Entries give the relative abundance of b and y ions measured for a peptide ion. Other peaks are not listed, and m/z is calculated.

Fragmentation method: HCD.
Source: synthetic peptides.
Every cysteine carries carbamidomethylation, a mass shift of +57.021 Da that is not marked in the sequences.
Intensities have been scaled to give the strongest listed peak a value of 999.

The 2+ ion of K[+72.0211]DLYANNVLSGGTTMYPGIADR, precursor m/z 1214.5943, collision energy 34
175.1190|443 y1
290.1459|87 y2
316.1503|655 b2
361.1830|223 y3
429.2344|999 b3
531.2885|101 y5
592.2977|135 b4
628.3413|834 y6
663.3348|159 b5
791.4046|176 y7

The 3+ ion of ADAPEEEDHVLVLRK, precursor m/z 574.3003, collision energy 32
147.1128|266 y1
258.1085|138 b3
303.2139|76 y2
314.7289|28 y5²⁺
364.2631|37 y6²⁺
416.2980|172 y3
432.7925|74 y7²⁺
490.3060|60 y8²⁺
515.3664|115 y4
554.8273|161 y9²⁺
619.3486|40 y10²⁺
628.4504|497 y5
683.8699|637 y11²⁺
727.5189|66 y6
732.3963|999 y12²⁺
742.2890|20 b7
825.4283|5 y14²⁺
864.5778|134 y7
979.6047|36 y8
1108.6473|60 y9
1237.6899|14 y10

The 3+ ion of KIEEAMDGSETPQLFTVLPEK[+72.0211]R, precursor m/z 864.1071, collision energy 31
175.1190|239 y1
242.1863|31 b2
286.1579|316 b5²⁺
301.1689|146 y4²⁺
357.7109|24 y5²⁺
371.2289|49 b3
375.2350|142 y2
500.2715|21 b4
504.2776|28 y3
571.3086|76 b5
601.3304|999 y4
644.7899|9 b12²⁺
700.4008|94 y11²⁺
702.3491|53 b6
708.8192|5 b13²⁺
714.4145|463 y5
765.3613|123 b14²⁺
813.4828|150 y6
815.4460|5 y13²⁺
817.3760|80 b7
838.8954|21 b15²⁺
889.4193|23 b16²⁺
914.5306|368 y7
961.4295|29 b9
1061.5990|385 y8
1090.4722|67 b10
1174.6830|82 y9
1191.5198|179 b11
1302.7416|18 y10
1416.6311|57 b13

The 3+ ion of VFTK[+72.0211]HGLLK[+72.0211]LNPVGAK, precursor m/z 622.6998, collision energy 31
147.1128|805 y1
218.1499|164 y2
236.1499|137 y5²⁺
275.1714|401 y3
293.1714|44 y6²⁺
348.1918|68 b3
374.2398|40 y4
449.7715|117 y8²⁺
471.2926|999 y5
506.3135|114 y9²⁺
584.8398|128 b9²⁺
585.3355|596 y6
641.3819|25 b10²⁺
659.8957|263 y12²⁺
698.4196|432 y7
742.3882|140 b6
746.9297|70 b12²⁺
759.9537|48 y13²⁺
810.4776|358 y14²⁺
855.4723|221 b7
884.0118|234 y15²⁺
898.5356|392 y8
968.5564|385 b8
1011.6197|119 y9
1168.6725|107 b9
1181.7252|215 y11
1318.7842|32 y12